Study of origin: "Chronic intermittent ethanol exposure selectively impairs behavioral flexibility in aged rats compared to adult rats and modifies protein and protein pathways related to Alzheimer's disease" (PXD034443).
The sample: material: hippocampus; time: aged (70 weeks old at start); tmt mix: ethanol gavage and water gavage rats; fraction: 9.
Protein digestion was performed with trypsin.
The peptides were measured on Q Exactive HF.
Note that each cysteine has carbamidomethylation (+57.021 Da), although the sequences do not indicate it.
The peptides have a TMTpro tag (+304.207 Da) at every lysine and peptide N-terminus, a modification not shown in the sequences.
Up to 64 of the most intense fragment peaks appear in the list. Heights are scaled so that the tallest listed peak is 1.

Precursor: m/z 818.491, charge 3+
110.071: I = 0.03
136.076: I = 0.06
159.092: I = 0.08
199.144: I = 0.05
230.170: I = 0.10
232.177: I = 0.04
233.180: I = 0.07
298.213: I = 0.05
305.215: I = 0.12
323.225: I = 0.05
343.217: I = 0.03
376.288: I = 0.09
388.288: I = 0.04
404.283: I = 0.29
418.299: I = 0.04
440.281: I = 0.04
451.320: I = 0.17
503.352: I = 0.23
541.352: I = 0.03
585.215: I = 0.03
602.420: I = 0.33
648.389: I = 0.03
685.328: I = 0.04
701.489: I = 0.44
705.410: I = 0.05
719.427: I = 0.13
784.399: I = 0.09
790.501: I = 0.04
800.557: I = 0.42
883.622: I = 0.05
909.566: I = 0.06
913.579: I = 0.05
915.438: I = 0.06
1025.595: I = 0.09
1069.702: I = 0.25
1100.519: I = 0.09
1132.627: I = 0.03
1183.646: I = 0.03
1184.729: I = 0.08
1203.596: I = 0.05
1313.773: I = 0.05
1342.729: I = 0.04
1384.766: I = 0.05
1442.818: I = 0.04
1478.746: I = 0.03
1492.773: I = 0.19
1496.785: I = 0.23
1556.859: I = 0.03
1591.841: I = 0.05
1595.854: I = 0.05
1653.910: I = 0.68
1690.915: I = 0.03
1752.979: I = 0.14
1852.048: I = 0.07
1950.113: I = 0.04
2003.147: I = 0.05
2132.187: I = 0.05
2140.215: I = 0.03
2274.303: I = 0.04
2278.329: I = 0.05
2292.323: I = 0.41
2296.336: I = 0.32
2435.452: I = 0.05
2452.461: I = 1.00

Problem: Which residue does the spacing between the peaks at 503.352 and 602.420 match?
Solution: The step is 99.068; valine (V) has residue mass 99.068 and matches it.

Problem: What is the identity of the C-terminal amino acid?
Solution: The residue is lysine (K).

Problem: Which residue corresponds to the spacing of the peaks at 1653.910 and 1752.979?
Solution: The spacing of 99.069 matches valine (V), whose residue mass is 99.068.

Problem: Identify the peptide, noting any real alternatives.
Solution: {"VVVVVPNEEDWKK": 0.99}

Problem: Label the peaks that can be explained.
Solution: immonium W at 159.092, VV internal at 199.144, VVV internal at 298.213, cleaved tag at 305.215, a1+ at 376.288, b1+ at 404.283, y1+ at 451.320, b2+ at 503.352, PNEED internal at 585.215, b3+ at 602.420, y5-H2O++ at 648.389, b4+ at 701.489, b5+ at 800.557, y2+ at 883.622, y12++ at 1025.595, y3+ at 1069.702, y4+ at 1184.729, y5+ at 1313.773, b10+ at 1384.766, y6+ at 1442.818, y7+ at 1556.859, y8+ at 1653.910, y9+ at 1752.979, y10+ at 1852.048, b12+ at 2003.147

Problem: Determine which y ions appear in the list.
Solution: y1, y2, y3, y4, y5, y6, y7, y8, y9, y10 and y12.

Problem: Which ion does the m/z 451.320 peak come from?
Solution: m/z 451.320 = y1+; the last residue (K), charge 1+.

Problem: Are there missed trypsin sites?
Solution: 1, located after K12.